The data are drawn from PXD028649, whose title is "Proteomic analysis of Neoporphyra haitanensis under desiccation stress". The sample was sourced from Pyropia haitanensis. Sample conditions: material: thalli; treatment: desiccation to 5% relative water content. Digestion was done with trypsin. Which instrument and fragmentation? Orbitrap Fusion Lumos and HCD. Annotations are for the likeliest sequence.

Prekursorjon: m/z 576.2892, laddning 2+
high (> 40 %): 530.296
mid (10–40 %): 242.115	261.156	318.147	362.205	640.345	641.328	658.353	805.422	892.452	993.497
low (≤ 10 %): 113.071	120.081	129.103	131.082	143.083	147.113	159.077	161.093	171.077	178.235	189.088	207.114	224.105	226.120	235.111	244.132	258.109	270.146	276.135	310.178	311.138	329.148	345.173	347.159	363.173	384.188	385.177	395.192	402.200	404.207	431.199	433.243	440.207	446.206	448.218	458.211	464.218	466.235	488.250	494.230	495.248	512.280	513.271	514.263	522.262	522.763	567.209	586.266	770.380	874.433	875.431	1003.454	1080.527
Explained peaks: F immonium (120.081), y1-18 (129.103), a2 (131.082), y1 (147.113), b2 (159.077), int ST-28 (161.093), int ST-18 (171.077), int ST (189.088), int SF-28 (207.114), int QP (226.120), int SF (235.111), b3-18 (242.115), y2-17 (244.132), y2 (261.156), int PAT (270.146), int FQ (276.135), b4-18 (329.148), y3-17 (345.173), b4 (347.159), y3 (362.205), int PATN (384.188), y4 (433.243), int TSFQ (464.218), y9-18^2 (488.250), b5 (494.230), y5-18 (512.280), y5-17 (513.271), y5 (530.296), y6-18 (640.345), y6-17 (641.328), y6 (658.353), y7 (805.422), y8-18 (874.433), y8-17 (875.431), y8 (892.452), y9 (993.497), y10 (1080.527)
Likeliest peptide: ASTSFQPATNK
Reliability: confident, 99%
Molecular formula: C49H78N14O18
Precursor mass error: +1.7 ppm
Backbone bonds with an ion: 10 of 10
Protein match: Uncharacterized protein (I4F81_006100, A0ACC3C0A0)